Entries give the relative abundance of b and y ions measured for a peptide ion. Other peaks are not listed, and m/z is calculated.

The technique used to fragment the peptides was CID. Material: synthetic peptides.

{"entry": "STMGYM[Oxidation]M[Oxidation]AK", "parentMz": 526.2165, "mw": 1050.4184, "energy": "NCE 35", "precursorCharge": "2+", "data": [[189.087,5,"b2"],[365.185,2,"y3"],[377.149,4,"b4"],[432.177,100,"y7²⁺"],[482.700,4,"y8²⁺"],[512.221,14,"y4"],[540.212,2,"b5"],[675.284,11,"y5"],[732.305,43,"y6"],[863.346,21,"y7"],[905.320,3,"b8"]]}

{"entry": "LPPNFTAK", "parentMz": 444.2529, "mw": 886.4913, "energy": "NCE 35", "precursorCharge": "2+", "data": [[211.144,21,"b2"],[339.184,10,"y6²⁺"],[387.711,61,"y7²⁺"],[580.309,1,"y5"],[677.362,100,"y6"],[774.414,4,"y7"]]}

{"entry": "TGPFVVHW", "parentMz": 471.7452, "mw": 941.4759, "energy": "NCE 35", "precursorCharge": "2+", "data": [[159.076,2,"b2"],[205.097,3,"y1"],[342.156,4,"y2"],[392.711,100,"y6²⁺"],[403.198,2,"b4"],[421.221,3,"y7²⁺"],[441.224,10,"y3"],[502.266,6,"b5"],[540.293,6,"y4"],[601.334,2,"b6"],[687.361,3,"y5"],[738.393,4,"b7"],[784.414,6,"y6"]]}

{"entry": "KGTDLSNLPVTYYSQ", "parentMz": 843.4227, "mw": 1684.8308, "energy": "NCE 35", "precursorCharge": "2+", "data": [[397.172,20,"y3"],[402.198,2,"b4"],[515.282,8,"b5"],[560.235,12,"y4"],[602.314,3,"b6"],[645.340,4,"b12²⁺"],[661.283,32,"y5"],[716.357,9,"b7"],[726.872,18,"b13²⁺"],[760.351,3,"y6"],[770.388,34,"b14²⁺"],[829.441,100,"b8"],[857.404,75,"y7"],[926.494,2,"b9"],[970.488,11,"y8"],[1025.563,61,"b10"],[1084.531,3,"y9"],[1126.610,29,"b11"],[1171.563,9,"y10"],[1284.647,3,"y11"],[1289.674,53,"b12"],[1452.737,48,"b13"],[1539.769,15,"b14"]]}

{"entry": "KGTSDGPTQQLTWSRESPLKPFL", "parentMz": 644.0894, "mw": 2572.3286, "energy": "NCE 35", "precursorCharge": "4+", "data": [[245.119,1,"b5²⁺"],[357.731,13,"y6²⁺"],[372.680,5,"b8²⁺"],[374.203,2,"b4"],[376.223,2,"y3"],[401.247,2,"y7²⁺"],[436.709,6,"b9²⁺"],[453.919,2,"y11³⁺"],[487.601,5,"y12³⁺"],[489.230,3,"b5"],[500.738,14,"b10²⁺"],[504.318,2,"y4"],[525.296,6,"y13³⁺"],[543.819,10,"y9²⁺"],[546.252,6,"b6"],[548.609,20,"b15³⁺"],[557.280,41,"b11²⁺"],[567.982,9,"y14³⁺"],[587.335,18,"y10²⁺"],[591.624,10,"b16³⁺"],[607.804,21,"b12²⁺"],[610.668,5,"y15³⁺"],[617.402,7,"y5"],[620.634,30,"b17³⁺"],[680.375,40,"y11²⁺"],[690.680,4,"b19³⁺"],[695.709,1,"y18³⁺"],[700.844,3,"b13²⁺"],[714.455,20,"y6"],[730.898,100,"y12²⁺"],[733.378,2,"b20³⁺"],[734.051,2,"y19³⁺"],[744.352,11,"b8"],[763.062,2,"y20³⁺"],[765.729,2,"b21³⁺"],[787.440,41,"y13²⁺"],[796.745,3,"y21³⁺"],[801.487,6,"y7"],[814.752,12,"b22³⁺"],[815.752,16,"y22³⁺"],[822.410,3,"b15²⁺"],[851.470,41,"y14²⁺"],[872.411,6,"b9"],[886.932,8,"b16²⁺"],[915.499,5,"y15²⁺"],[930.529,15,"y8"],[1000.469,4,"b10"],[1043.060,3,"y18²⁺"]]}

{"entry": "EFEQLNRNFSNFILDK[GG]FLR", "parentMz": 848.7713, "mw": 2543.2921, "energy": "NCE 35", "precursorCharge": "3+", "data": [[277.118,2,"b2"],[288.203,6,"y2"],[339.208,3,"y4²⁺"],[396.722,2,"y5²⁺"],[406.161,2,"b3"],[435.271,13,"y3"],[453.264,8,"y6²⁺"],[509.806,9,"y7²⁺"],[516.249,7,"b8²⁺"],[534.219,2,"b4"],[583.340,7,"y8²⁺"],[589.783,5,"b9²⁺"],[633.299,4,"b10²⁺"],[640.362,6,"y9²⁺"],[647.304,3,"b5"],[677.409,30,"y4"],[683.878,7,"y10²⁺"],[690.321,14,"b11²⁺"],[757.412,14,"y11²⁺"],[761.346,5,"b6"],[763.855,47,"b12²⁺"],[792.436,66,"y5"],[814.433,6,"y12²⁺"],[820.397,25,"b13²⁺"],[876.939,3,"b14²⁺"],[892.484,8,"y13²⁺"],[905.520,100,"y6"],[917.448,5,"b7"],[934.452,6,"b15²⁺"],[949.505,18,"y14²⁺"],[1006.047,17,"y15²⁺"],[1018.604,35,"y7"],[1031.490,6,"b8"],[1055.521,6,"b16²⁺"],[1070.077,13,"y16²⁺"],[1129.055,3,"b17²⁺"],[1134.598,13,"y17²⁺"],[1165.673,9,"y8"],[1178.559,10,"b9"],[1185.598,17,"b18²⁺"],[1265.591,7,"b10"],[1279.716,5,"y9"],[1366.748,6,"y10"],[1379.634,6,"b11"],[1526.702,5,"b12"],[1639.786,7,"b13"],[1752.870,2,"b14"]]}

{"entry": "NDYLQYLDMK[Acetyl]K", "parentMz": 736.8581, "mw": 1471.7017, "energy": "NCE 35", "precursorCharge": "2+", "data": [[230.077,4,"b2"],[317.218,10,"y2"],[393.140,70,"b3"],[448.259,21,"y3"],[484.250,1,"y7²⁺"],[506.225,32,"b4"],[540.792,1,"y8²⁺"],[563.286,96,"y4"],[622.323,16,"y9²⁺"],[634.283,23,"b5"],[663.805,2,"b10²⁺"],[676.370,48,"y5"],[679.837,4,"y10²⁺"],[797.346,24,"b6"],[839.433,100,"y6"],[910.430,45,"b7"],[967.492,87,"y7"],[1025.457,18,"b8"],[1080.576,60,"y8"],[1156.498,9,"b9"],[1243.639,25,"y9"],[1326.604,36,"b10"]]}

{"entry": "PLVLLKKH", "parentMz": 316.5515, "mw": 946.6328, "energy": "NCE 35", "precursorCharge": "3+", "data": [[156.077,71,"y1"],[206.637,2,"y3²⁺"],[211.144,27,"b2"],[263.179,5,"y4²⁺"],[284.172,6,"y2"],[310.213,42,"b3"],[369.255,52,"y6²⁺"],[396.789,47,"b7²⁺"],[412.267,14,"y3"],[423.297,19,"b4"],[425.797,100,"y7²⁺"],[525.351,7,"y4"],[536.381,7,"b5"],[638.435,3,"y5"],[664.476,2,"b6"]]}

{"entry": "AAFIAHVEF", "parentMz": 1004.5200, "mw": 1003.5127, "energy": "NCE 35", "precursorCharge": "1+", "data": [[474.271,2,"b5"],[531.256,12,"y4"],[602.293,7,"y5"],[611.330,37,"b6"],[710.398,100,"b7"],[715.377,4,"y6"],[839.441,56,"b8"],[862.446,5,"y7"]]}